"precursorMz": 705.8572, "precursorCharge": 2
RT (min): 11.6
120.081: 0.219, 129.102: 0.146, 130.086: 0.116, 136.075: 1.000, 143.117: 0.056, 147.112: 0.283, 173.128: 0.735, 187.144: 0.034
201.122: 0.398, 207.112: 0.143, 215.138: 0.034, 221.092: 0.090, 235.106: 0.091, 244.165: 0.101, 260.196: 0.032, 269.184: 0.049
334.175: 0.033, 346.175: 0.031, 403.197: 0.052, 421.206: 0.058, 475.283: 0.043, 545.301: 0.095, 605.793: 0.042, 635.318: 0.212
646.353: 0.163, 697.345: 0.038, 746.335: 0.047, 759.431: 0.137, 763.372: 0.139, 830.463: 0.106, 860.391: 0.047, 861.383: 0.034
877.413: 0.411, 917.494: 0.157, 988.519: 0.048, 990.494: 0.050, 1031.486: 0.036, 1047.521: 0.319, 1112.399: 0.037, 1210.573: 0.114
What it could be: {"SLYGLNQC(+57.02)NTIK": 0.99}
Modified residues: carbamidomethylation on C8
Chemical formula: C60H99N17O20S
Monoisotopic mass: 1409.6973 Da
Share of listed intensity explained: 75%
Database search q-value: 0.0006
Protein's organism: Dictyostelium discoideum
Neutral mass: 1409.700 Da
Order taken from the database: S1-L2, N9-T10
Fragment ions:
- y_1, 147.11
- y_2, 260.20
- y_4, 475.28
- y_5, 635.32
- y_6, 763.37
- y_7, 877.41
- y_8, 990.49
- y_9, 1047.52
- y_10, 1210.57
- y_10++, 605.79
- b_2, 201.12
- b_4, 421.21
- y_1-H2O, 129.10
- y_1-NH3, 130.09
- y_6-NH3, 746.34
- y_7-NH3, 860.39
- b_3-H2O, 346.18
- b_4-H2O, 403.20
- a_2, 173.13
- precursor-NH3++, 697.35
- internal TI-CO, 187.14
- internal TI, 215.14
- internal YG, 221.09
- internal LYG, 334.18
- immonium Y, 136.08

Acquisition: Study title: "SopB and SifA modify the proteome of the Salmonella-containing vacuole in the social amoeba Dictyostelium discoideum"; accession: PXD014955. The study's record names Dictyostelium discoideum and Salmonella enterica subsp. enterica serovar Typhimurium str. 14028S. The sample: fraction: gel slice 4. Proteolytic enzyme: trypsin. Mass spectrometer: Q Exactive. Fragmentation method: HCD.